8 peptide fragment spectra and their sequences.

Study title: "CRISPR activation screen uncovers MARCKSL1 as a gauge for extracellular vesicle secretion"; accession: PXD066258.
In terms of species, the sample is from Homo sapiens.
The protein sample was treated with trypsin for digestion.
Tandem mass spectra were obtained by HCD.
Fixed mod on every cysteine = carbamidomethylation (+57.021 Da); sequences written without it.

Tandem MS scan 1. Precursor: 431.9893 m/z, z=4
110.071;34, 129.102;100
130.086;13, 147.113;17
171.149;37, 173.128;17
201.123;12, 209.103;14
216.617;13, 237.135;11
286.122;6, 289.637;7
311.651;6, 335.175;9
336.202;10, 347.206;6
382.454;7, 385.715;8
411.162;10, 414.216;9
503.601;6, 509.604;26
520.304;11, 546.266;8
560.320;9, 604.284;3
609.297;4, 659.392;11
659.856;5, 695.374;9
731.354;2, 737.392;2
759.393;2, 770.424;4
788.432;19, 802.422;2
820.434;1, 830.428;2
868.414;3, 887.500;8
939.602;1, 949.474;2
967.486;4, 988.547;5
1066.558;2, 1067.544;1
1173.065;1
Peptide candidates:
  VVHASDKTVEVKPGMK - very high, 99%
Precursor mass error: -0.6 ppm; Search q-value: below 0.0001
Interpreted peaks:
110.071;34 immonium H, 129.102;100 y1-18
130.086;13 y1-17, 147.113;17 y1
171.149;37 a2, 173.128;17 int. TV-28
201.123;12 int. TV, 209.103;14 int. HA
216.617;13 y4^2, 237.135;11 int. VH
286.122;6 int. PGM, 289.637;7 unknown
311.651;6 unknown, 335.175;9 y3
336.202;10 b3, 347.206;6 unknown
382.454;7 y14^4, 385.715;8 y7-18^2
411.162;10 int. HASD, 414.216;9 y4-18
503.601;6 unknown, 509.604;26 y14^3
520.304;11 unknown, 546.266;8 unknown
560.320;9 y5, 604.284;3 unknown
609.297;4 b6, 659.392;11 y6
659.856;5 y12^2, 695.374;9 y13^2
731.354;2 unknown, 737.392;2 b7
759.393;2 unknown, 770.424;4 y7-18
788.432;19 y7, 802.422;2 unknown
820.434;1 b8-18, 830.428;2 unknown
868.414;3 unknown, 887.500;8 y8
939.602;1 unknown, 949.474;2 unknown
967.486;4 unknown, 988.547;5 y9
1066.558;2 b10, 1067.544;1 unknown
1173.065;1 unknown

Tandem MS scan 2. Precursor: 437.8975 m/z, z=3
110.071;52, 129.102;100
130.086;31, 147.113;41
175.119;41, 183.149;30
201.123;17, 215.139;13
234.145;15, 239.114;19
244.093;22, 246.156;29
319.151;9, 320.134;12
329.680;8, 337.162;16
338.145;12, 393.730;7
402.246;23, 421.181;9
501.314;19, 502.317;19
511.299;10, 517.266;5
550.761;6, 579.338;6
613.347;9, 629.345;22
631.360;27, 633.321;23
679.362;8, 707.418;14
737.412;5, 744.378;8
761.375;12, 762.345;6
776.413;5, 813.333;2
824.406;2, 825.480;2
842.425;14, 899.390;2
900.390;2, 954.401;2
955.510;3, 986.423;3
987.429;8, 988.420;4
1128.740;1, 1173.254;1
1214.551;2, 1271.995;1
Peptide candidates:
  LNEIYTKTDSK - very high, 99%
Precursor mass error: -0.9 ppm; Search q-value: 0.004
Interpreted peaks:
110.071;52 unknown, 129.102;100 y1-18
130.086;31 y1-17, 147.113;41 y1
175.119;41 unknown, 183.149;30 unknown
201.123;17 unknown, 215.139;13 unknown
234.145;15 y2, 239.114;19 unknown
244.093;22 unknown, 246.156;29 unknown
319.151;9 unknown, 320.134;12 unknown
329.680;8 unknown, 337.162;16 unknown
338.145;12 unknown, 393.730;7 unknown
402.246;23 unknown, 421.181;9 unknown
501.314;19 unknown, 502.317;19 unknown
511.299;10 unknown, 517.266;5 unknown
550.761;6 unknown, 579.338;6 unknown
613.347;9 unknown, 629.345;22 unknown
631.360;27 unknown, 633.321;23 b5
679.362;8 y6, 707.418;14 unknown
737.412;5 unknown, 744.378;8 unknown
761.375;12 unknown, 762.345;6 unknown
776.413;5 unknown, 813.333;2 unknown
824.406;2 unknown, 825.480;2 unknown
842.425;14 y7, 899.390;2 unknown
900.390;2 unknown, 954.401;2 unknown
955.510;3 y8, 986.423;3 unknown
987.429;8 unknown, 988.420;4 unknown
1128.740;1 unknown, 1173.254;1 unknown
1214.551;2 unknown, 1271.995;1 unknown

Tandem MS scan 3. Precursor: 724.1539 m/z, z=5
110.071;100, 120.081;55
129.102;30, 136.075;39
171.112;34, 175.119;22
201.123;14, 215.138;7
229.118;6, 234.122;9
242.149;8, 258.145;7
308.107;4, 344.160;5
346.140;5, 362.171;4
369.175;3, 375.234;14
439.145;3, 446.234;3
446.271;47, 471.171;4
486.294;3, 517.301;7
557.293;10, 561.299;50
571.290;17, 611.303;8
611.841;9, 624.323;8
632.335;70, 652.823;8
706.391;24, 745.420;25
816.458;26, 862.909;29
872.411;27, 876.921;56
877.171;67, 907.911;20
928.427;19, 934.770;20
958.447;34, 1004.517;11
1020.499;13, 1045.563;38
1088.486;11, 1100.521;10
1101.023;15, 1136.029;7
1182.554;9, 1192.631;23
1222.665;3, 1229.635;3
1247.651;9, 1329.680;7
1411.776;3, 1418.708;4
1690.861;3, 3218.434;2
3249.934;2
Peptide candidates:
  LGSSSVRPGLYHYCFMAPYTHFTQALADASLR - very high, 98%
Precursor mass error: -1.7 ppm; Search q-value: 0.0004
Interpreted peaks:
110.071;100 immonium H, 120.081;55 immonium F
129.102;30 unknown, 136.075;39 immonium Y
171.112;34 b2, 175.119;22 y1
201.123;14 int. SL, 215.138;7 unknown
229.118;6 unknown, 234.122;9 unknown
242.149;8 unknown, 258.145;7 b3
308.107;4 int. CF, 344.160;5 int. PYT-18
346.140;5 unknown, 362.171;4 int. PYT
369.175;3 unknown, 375.234;14 y3
439.145;3 int. CFM, 446.234;3 unknown
446.271;47 y4, 471.171;4 int. YCF
486.294;3 unknown, 517.301;7 unknown
557.293;10 unknown, 561.299;50 y5
571.290;17 unknown, 611.303;8 unknown
611.841;9 unknown, 624.323;8 unknown
632.335;70 y6, 652.823;8 unknown
706.391;24 unknown, 745.420;25 y7
816.458;26 y8, 862.909;29 b15^2
872.411;27 unknown, 876.921;56 unknown
877.171;67 unknown, 907.911;20 unknown
928.427;19 b16^2, 934.770;20 unknown
958.447;34 unknown, 1004.517;11 unknown
1020.499;13 y18^2, 1045.563;38 y10
1088.486;11 unknown, 1100.521;10 y19^2
1101.023;15 y19^2 isotope, 1136.029;7 b20-17^2
1182.554;9 unknown, 1192.631;23 y11
1222.665;3 unknown, 1229.635;3 unknown
1247.651;9 unknown, 1329.680;7 y12
1411.776;3 unknown, 1418.708;4 unknown
1690.861;3 y15, 3218.434;2 unknown
3249.934;2 unknown

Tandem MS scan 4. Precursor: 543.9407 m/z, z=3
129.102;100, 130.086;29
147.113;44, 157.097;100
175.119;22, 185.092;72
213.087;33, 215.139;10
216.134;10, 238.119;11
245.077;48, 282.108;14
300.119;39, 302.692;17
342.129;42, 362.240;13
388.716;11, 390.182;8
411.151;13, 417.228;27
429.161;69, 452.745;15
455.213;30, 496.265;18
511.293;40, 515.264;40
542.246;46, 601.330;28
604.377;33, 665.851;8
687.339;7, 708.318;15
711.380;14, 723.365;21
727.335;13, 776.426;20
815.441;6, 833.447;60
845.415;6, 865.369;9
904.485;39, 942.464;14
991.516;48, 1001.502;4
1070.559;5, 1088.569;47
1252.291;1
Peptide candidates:
  SPDELPSAGGDGGKSKK - very high, 99%
Precursor mass error: -0.2 ppm; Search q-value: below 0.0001
Interpreted peaks:
129.102;100 y1-18, 130.086;29 y1-17
147.113;44 y1, 157.097;100 a2
175.119;22 unknown, 185.092;72 b2
213.087;33 int. PD, 215.139;10 unknown
216.134;10 int. KS, 238.119;11 unknown
245.077;48 int. DE, 282.108;14 b3-18
300.119;39 b3, 302.692;17 y6^2
342.129;42 int. PDE, 362.240;13 y3
388.716;11 y8^2, 390.182;8 unknown
411.151;13 b4-18, 417.228;27 y9^2
429.161;69 b4, 452.745;15 y10^2
455.213;30 int. PDEL, 496.265;18 y11^2
511.293;40 unknown, 515.264;40 unknown
542.246;46 b5, 601.330;28 y13^2
604.377;33 y6, 665.851;8 y14^2
687.339;7 unknown, 708.318;15 b7-18
711.380;14 unknown, 723.365;21 y15^2
727.335;13 unknown, 776.426;20 y8
815.441;6 y9-18, 833.447;60 y9
845.415;6 unknown, 865.369;9 unknown
904.485;39 y10, 942.464;14 unknown
991.516;48 y11, 1001.502;4 unknown
1070.559;5 y12-18, 1088.569;47 y12
1252.291;1 unknown

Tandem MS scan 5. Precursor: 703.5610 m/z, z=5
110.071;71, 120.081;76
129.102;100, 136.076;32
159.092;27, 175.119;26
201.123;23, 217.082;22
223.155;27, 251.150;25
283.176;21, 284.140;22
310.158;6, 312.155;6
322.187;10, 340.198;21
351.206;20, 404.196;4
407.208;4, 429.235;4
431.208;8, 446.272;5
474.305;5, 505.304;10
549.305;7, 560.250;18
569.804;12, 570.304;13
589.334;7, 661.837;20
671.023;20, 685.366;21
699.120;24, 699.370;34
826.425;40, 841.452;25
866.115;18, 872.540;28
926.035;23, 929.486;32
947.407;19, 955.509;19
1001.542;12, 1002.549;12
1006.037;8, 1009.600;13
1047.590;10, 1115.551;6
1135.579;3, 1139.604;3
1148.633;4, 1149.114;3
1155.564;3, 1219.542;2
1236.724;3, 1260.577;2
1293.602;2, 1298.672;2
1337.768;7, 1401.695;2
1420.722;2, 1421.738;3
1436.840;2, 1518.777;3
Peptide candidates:
  MKPWFEVGDENSGWSAQKVTNLHLMLQLVR - high, 90%
Precursor mass error: -0.3 ppm; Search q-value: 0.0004
Interpreted peaks:
110.071;71 immonium H, 120.081;76 immonium F
129.102;100 unknown, 136.076;32 unknown
159.092;27 immonium W, 175.119;26 y1
201.123;23 unknown, 217.082;22 unknown
223.155;27 unknown, 251.150;25 unknown
283.176;21 unknown, 284.140;22 unknown
310.158;6 unknown, 312.155;6 unknown
322.187;10 unknown, 340.198;21 unknown
351.206;20 unknown, 404.196;4 unknown
407.208;4 unknown, 429.235;4 unknown
431.208;8 int. PWF, 446.272;5 unknown
474.305;5 unknown, 505.304;10 y8^2
549.305;7 unknown, 560.250;18 int. PWFE
569.804;12 unknown, 570.304;13 unknown
589.334;7 unknown, 661.837;20 unknown
671.023;20 unknown, 685.366;21 unknown
699.120;24 unknown, 699.370;34 unknown
826.425;40 unknown, 841.452;25 unknown
866.115;18 y23^3, 872.540;28 y7
926.035;23 y16^2, 929.486;32 unknown
947.407;19 unknown, 955.509;19 unknown
1001.542;12 unknown, 1002.549;12 unknown
1006.037;8 unknown, 1009.600;13 y8
1047.590;10 y18^2, 1115.551;6 unknown
1135.579;3 unknown, 1139.604;3 y20-17^2
1148.633;4 unknown, 1149.114;3 unknown
1155.564;3 unknown, 1219.542;2 b10
1236.724;3 y10, 1260.577;2 unknown
1293.602;2 unknown, 1298.672;2 y23^2
1337.768;7 y11, 1401.695;2 unknown
1420.722;2 unknown, 1421.738;3 unknown
1436.840;2 y12, 1518.777;3 unknown

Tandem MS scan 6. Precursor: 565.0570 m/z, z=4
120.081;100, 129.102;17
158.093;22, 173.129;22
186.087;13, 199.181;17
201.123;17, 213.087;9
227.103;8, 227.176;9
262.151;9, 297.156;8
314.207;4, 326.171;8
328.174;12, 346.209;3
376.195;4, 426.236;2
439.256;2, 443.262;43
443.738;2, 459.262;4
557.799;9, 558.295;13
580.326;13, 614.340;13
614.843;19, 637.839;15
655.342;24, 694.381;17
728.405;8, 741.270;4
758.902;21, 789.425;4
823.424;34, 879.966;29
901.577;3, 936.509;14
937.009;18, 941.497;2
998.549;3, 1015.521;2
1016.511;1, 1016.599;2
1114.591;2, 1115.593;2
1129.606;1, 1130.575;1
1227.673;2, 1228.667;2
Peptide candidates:
  NASILLEELDLEKLREESR - very high, 99%
Precursor mass error: +1.2 ppm; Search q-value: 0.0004
Interpreted peaks:
120.081;100 unknown, 129.102;17 unknown
158.093;22 a2, 173.129;22 unknown
186.087;13 b2, 199.181;17 unknown
201.123;17 unknown, 213.087;9 unknown
227.103;8 unknown, 227.176;9 unknown
262.151;9 y2, 297.156;8 unknown
314.207;4 int. SIL, 326.171;8 unknown
328.174;12 unknown, 346.209;3 unknown
376.195;4 unknown, 426.236;2 unknown
439.256;2 unknown, 443.262;43 unknown
443.738;2 unknown, 459.262;4 y7^2
557.799;9 unknown, 558.295;13 unknown
580.326;13 y9^2, 614.340;13 unknown
614.843;19 unknown, 637.839;15 y10^2
655.342;24 unknown, 694.381;17 y11^2
728.405;8 unknown, 741.270;4 unknown
758.902;21 y12^2, 789.425;4 y6
823.424;34 y13^2, 879.966;29 y14^2
901.577;3 unknown, 936.509;14 y15^2
937.009;18 y15^2 isotope, 941.497;2 unknown
998.549;3 unknown, 1015.521;2 unknown
1016.511;1 unknown, 1016.599;2 unknown
1114.591;2 unknown, 1115.593;2 unknown
1129.606;1 unknown, 1130.575;1 unknown
1227.673;2 unknown, 1228.667;2 unknown

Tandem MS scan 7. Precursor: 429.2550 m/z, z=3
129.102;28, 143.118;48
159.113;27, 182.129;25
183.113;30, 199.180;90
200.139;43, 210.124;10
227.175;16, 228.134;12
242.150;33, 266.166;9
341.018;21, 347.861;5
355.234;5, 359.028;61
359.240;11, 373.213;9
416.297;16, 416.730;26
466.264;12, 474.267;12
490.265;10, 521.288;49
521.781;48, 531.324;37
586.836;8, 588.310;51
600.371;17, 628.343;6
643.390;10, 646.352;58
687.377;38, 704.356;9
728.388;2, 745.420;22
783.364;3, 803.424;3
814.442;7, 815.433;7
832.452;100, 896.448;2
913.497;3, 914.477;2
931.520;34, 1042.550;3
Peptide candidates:
  LLQVSVDDRLK - very high, 99%
Precursor mass error: +2.3 ppm; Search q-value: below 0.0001
Interpreted peaks:
129.102;28 y1-18, 143.118;48 unknown
159.113;27 unknown, 182.129;25 unknown
183.113;30 unknown, 199.180;90 a2
200.139;43 y3-17^2, 210.124;10 unknown
227.175;16 b2, 228.134;12 int. QV
242.150;33 int. LQ, 266.166;9 y4^2
341.018;21 unknown, 347.861;5 unknown
355.234;5 b3, 359.028;61 unknown
359.240;11 unknown, 373.213;9 y6^2
416.297;16 y3, 416.730;26 y7^2
466.264;12 y8^2, 474.267;12 unknown
490.265;10 unknown, 521.288;49 y9-18^2
521.781;48 y9-17^2, 531.324;37 y4
586.836;8 y10^2, 588.310;51 unknown
600.371;17 unknown, 628.343;6 y5-18
643.390;10 unknown, 646.352;58 y5
687.377;38 unknown, 704.356;9 unknown
728.388;2 y6-17, 745.420;22 y6
783.364;3 unknown, 803.424;3 unknown
814.442;7 y7-18, 815.433;7 y7-17
832.452;100 y7, 896.448;2 unknown
913.497;3 unknown, 914.477;2 unknown
931.520;34 y8, 1042.550;3 y9-17

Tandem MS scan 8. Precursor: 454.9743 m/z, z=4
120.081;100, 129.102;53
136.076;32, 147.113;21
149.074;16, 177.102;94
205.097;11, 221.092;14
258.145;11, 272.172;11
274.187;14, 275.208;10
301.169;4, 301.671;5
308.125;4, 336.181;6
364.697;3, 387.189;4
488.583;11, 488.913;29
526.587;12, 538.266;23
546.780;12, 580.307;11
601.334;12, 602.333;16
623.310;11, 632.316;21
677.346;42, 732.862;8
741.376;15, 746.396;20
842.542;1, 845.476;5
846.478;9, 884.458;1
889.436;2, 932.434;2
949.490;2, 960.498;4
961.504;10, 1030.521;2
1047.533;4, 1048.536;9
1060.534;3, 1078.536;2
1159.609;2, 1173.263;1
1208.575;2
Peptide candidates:
  GFMQGHVNRQEKEEK - high, 90%
Precursor mass error: -0.3 ppm; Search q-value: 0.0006
Interpreted peaks:
120.081;100 immonium F, 129.102;53 y1-18
136.076;32 unknown, 147.113;21 y1
149.074;16 unknown, 177.102;94 a2
205.097;11 b2, 221.092;14 unknown
258.145;11 y2-18, 272.172;11 unknown
274.187;14 unknown, 275.208;10 unknown
301.169;4 unknown, 301.671;5 unknown
308.125;4 unknown, 336.181;6 unknown
364.697;3 unknown, 387.189;4 y3-18
488.583;11 unknown, 488.913;29 unknown
526.587;12 unknown, 538.266;23 y13^3
546.780;12 unknown, 580.307;11 y9^2
601.334;12 unknown, 602.333;16 unknown
623.310;11 unknown, 632.316;21 unknown
677.346;42 y11^2, 732.862;8 y12-17^2
741.376;15 y12^2, 746.396;20 unknown
842.542;1 unknown, 845.476;5 unknown
846.478;9 unknown, 884.458;1 unknown
889.436;2 unknown, 932.434;2 unknown
949.490;2 unknown, 960.498;4 unknown
961.504;10 unknown, 1030.521;2 unknown
1047.533;4 unknown, 1048.536;9 unknown
1060.534;3 y8, 1078.536;2 unknown
1159.609;2 y9, 1173.263;1 unknown
1208.575;2 unknown